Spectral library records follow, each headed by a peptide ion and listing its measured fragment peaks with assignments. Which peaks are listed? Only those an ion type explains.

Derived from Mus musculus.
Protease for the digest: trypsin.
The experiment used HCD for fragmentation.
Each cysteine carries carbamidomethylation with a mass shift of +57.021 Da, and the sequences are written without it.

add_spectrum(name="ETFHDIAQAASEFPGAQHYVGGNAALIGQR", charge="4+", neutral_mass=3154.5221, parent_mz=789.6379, peaks={101.072: (0.300, "imm. Q"), 102.056: (0.125, "a1"), 120.081: (0.797, "imm. F"), 136.076: (0.110, "imm. Y"), 175.120: (0.242, "y1"), 199.072: (0.117, "internal SE-H2O"), 200.103: (0.145, "internal AQ"), 217.083: (0.142, "internal SE"), 226.119: (0.093, "internal PGA"), 271.140: (0.113, "internal AQA"), 354.177: (0.331, "internal PGAQ"), 355.235: (0.260, "internal ALIG"), 360.199: (0.577, "y3"), 471.722: (0.126, "b8++"), 473.282: (0.473, "y4"), 491.236: (0.284, "internal PGAQH"), 507.239: (0.436, "b9++"), 586.367: (0.338, "y5"), 630.254: (0.317, "b5"), 654.300: (0.348, "internal PGAQHY"), 657.406: (0.163, "y6"), 678.370: (0.094, "y13++"), 715.345: (0.090, "a6"), 725.326: (0.159, "b6-H2O"), 728.439: (0.109, "y7"), 743.335: (0.405, "b6"), 796.362: (0.125, "b7-H2O"), 814.378: (0.490, "b7"), 846.438: (0.110, "y17-NH3++"), 854.948: (1.000, "y17++"), 924.421: (0.120, "b8-H2O"), 928.487: (0.131, "y18++"), 928.986: (0.263, "y18++ iso1"), 942.436: (0.416, "b8"), 956.530: (0.952, "y10"), 1013.470: (0.384, "b9"), 1036.516: (0.961, "y20++"), 1055.592: (0.642, "y11"), 1084.510: (0.301, "b10"), 1218.665: (0.479, "y12"), 1355.716: (0.262, "y13")})
P(correct): 99%

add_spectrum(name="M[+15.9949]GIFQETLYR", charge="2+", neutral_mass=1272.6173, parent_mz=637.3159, peaks={120.081: (0.640, "imm. F"), 136.076: (0.159, "imm. Y"), 175.119: (0.311, "y1"), 177.070: (0.046, "a2"), 205.064: (0.315, "b2"), 254.150: (0.196, "b3-CH4SO"), 290.153: (0.072, "a3"), 318.148: (0.532, "b3"), 338.182: (0.055, "y2"), 552.315: (0.160, "y4"), 605.315: (0.078, "prec-CH4SO++"), 681.357: (0.210, "y5"), 792.395: (0.066, "y6-NH3"), 809.415: (0.351, "y6"), 956.482: (1.000, "y7"), 1069.567: (0.075, "y8"), 1126.589: (0.060, "y9")})
P(correct): 99%